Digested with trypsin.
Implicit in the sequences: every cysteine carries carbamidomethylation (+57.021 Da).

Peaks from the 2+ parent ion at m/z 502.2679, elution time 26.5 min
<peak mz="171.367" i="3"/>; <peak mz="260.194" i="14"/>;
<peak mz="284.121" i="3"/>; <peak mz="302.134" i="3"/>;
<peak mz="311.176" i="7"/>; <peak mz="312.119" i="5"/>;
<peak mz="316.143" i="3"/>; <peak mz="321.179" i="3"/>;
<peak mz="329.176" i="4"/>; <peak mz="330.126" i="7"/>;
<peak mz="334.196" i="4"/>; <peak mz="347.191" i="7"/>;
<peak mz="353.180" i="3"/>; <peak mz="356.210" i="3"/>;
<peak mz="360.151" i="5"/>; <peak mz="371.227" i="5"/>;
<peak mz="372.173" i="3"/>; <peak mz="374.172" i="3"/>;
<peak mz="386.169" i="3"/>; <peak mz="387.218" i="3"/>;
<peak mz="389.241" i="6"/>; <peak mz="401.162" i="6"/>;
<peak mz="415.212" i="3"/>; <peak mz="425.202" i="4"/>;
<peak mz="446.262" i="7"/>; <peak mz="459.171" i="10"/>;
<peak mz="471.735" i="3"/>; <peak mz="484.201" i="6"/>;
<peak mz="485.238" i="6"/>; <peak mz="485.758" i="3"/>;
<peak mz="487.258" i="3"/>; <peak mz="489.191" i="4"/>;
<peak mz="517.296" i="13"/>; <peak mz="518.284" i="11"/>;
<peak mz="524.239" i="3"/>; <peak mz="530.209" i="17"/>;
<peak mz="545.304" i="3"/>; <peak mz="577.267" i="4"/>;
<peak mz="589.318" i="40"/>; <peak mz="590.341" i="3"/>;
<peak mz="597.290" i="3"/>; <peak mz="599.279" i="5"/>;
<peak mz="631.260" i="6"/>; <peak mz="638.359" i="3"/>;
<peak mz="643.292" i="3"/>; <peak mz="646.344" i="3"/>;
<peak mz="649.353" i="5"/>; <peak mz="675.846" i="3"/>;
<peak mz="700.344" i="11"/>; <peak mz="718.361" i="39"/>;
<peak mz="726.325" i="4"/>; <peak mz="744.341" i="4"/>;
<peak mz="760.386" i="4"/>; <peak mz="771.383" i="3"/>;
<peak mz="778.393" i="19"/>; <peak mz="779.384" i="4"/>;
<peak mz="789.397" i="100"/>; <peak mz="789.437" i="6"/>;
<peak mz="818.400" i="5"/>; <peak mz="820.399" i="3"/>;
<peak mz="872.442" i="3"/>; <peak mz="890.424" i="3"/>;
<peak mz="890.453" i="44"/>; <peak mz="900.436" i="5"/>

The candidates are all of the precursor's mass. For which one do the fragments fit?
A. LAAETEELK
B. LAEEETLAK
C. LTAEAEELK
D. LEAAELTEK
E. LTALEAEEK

(C)

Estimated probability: 0.99
Fragment annotation: 789.397 (y7), 890.453 (y8), 589.318 (y5), 718.361 (y6), 260.194 (y2), 700.344 (y6-H2O), 518.284 (y4), 459.171 (internal-EAEE), 389.241 (y3), 371.227 (y3-H2O), 744.341 (b7), 726.325 (b7-H2O), 415.212 (b4), 872.442 (y8-H2O), 302.134 (internal-TAE), 771.383 (y7-H2O), 597.290 (b6-H2O), 284.121 (internal-TAE-H2O)